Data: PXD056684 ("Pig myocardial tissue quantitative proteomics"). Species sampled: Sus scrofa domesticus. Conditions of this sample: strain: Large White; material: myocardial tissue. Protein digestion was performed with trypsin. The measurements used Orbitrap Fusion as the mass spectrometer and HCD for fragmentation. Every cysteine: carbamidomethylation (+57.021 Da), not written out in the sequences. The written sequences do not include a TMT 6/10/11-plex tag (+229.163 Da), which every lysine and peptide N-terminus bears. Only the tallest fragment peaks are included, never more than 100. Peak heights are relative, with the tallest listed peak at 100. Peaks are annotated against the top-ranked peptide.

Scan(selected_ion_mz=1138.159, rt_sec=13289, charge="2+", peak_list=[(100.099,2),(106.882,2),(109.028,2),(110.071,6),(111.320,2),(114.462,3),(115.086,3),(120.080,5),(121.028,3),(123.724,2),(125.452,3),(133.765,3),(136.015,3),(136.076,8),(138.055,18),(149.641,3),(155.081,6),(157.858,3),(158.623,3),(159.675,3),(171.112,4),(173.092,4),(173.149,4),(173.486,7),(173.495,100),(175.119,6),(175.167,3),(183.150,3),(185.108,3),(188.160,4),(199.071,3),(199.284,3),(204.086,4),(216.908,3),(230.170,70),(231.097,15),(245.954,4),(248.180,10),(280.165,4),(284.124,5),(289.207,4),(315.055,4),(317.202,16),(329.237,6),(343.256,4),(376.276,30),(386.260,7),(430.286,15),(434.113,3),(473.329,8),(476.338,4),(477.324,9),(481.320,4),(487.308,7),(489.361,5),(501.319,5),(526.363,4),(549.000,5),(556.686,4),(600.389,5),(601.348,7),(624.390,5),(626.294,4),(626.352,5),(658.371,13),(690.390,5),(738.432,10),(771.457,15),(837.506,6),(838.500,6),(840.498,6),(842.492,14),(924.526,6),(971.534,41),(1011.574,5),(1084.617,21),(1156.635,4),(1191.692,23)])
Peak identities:
m/z 376.28: y1 +K
m/z 477.32: y2 +T
m/z 624.39: y3 +F
m/z 738.43: y4 +N
m/z 837.51: y5 +V
m/z 924.53: y6 +S
m/z 1191.69: y9 +PGL
m/z 317.20: b1 +S
m/z 430.29: b2 +L
m/z 487.31: b3 +G
m/z 601.35: b5 +GG
m/z 658.37: b6 +G
m/z 771.46: b7 +L
m/z 842.49: b8 +A
m/z 971.53: b9 +E
m/z 1084.62: b10 +I
m/z 289.21: a1
m/z 120.08: immonium F
m/z 230.17: tag ion
Best hit: SLGGGGLAEIPGLSVNFTK
Assignment confidence: almost certain
Also possible: none
Formula: C97[13C]8H173N23[15N]2O30
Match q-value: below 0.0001
Residues whose order the peaks leave open: P11-L13